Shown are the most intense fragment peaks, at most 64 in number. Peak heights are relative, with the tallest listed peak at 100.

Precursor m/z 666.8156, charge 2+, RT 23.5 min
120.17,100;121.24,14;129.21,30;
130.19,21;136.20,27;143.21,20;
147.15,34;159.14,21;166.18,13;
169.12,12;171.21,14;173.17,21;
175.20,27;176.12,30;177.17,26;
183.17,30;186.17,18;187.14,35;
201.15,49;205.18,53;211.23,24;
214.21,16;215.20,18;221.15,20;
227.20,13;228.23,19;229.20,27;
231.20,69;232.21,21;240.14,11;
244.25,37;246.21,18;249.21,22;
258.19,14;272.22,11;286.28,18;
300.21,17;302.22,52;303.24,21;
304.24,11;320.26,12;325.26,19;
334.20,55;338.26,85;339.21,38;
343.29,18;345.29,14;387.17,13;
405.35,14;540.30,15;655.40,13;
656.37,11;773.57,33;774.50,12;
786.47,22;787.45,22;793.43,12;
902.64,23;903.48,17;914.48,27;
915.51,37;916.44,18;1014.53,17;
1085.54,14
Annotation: 175.20 = y1 +R, 338.26 = y2 +Y, 655.40 = y5 +TTD, 786.47 = y6 +M, 914.48 = y7 +Q, 249.21 = b2 +FT, 320.26 = b3 +A, 231.20 = b2-H2O, 302.22 = b3-H2O, 221.15 = a2, 136.20 = immonium Y
Peptide candidates:
#1 FTAVQMTTDYR (0.99)
Modified residues: none; Monoisotopic mass: 1331.6180 Da; Precursor mass error: -1.0 ppm; Intensity explained: 23%; Bond coverage: 7 of 10; From protein: Mitochondrial import receptor subunit TOM40 homolog 1 (408284, A0A7M7R299); Residues: 153-163; Protein's organism: Apis mellifera; Measured neutral mass: 1331.617 Da; Stretches of unproven order: F1-T2, T7-D9

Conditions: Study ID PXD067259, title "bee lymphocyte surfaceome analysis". This sample is of Apis mellifera origin. Conditions of this sample: material: hemocytes; extract: cell-surface tryptic shaving peptides. Proteolytic enzyme: trypsin. Fragment spectra were generated by HCD and measured on Orbitrap Exploris 240. Fragment masses are of low resolution, good to about 0.5 m/z.